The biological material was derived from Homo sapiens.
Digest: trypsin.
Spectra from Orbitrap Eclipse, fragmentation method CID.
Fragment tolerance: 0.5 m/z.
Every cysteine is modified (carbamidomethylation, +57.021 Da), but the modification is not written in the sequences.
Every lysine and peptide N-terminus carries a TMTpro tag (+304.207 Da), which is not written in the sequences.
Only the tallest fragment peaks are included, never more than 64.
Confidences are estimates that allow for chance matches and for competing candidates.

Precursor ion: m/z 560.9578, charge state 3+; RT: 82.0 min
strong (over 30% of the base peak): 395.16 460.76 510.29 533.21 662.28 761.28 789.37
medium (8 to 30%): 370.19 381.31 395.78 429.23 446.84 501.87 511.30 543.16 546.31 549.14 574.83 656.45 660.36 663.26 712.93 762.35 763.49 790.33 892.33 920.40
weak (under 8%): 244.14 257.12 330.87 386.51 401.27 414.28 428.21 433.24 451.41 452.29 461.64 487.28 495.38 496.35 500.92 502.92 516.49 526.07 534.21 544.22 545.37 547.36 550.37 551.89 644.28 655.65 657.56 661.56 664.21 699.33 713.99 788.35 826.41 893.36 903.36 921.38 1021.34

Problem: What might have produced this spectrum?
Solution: AGLNEMVEYITH (99%)

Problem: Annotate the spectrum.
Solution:
- 257.12: y2
- 370.19: y3
- 381.31: y6²⁺
- 395.16: b5²⁺
- 433.24: b2
- 446.84: y7²⁺
- 460.76: b6²⁺
- 510.29: b7²⁺
- 533.21: y4
- 534.21: y4 isotope
- 546.31: b3
- 547.36: b3 isotope
- 574.83: b8²⁺
- 656.45: b9²⁺
- 660.36: b4
- 662.28: y5
- 663.26: y5 isotope
- 712.93: b10²⁺
- 761.28: y6
- 762.35: y6 isotope
- 789.37: b5
- 790.33: b5 isotope
- 892.33: y7
- 893.36: y7 isotope
- 903.36: b6-NH3
- 920.40: b6
- 921.38: b6 isotope
- 1021.34: y8

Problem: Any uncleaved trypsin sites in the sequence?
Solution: No missed sites.

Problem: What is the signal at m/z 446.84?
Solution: Assignment for m/z 446.84: y7²⁺, i.e. the last 7 residues (MVEYITH), charge 2+.

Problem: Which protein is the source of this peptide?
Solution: Serine/threonine-protein phosphatase 2A 56 kDa regulatory subunit delta isoform (PPP2R5D, Q14738), residues 147 to 158.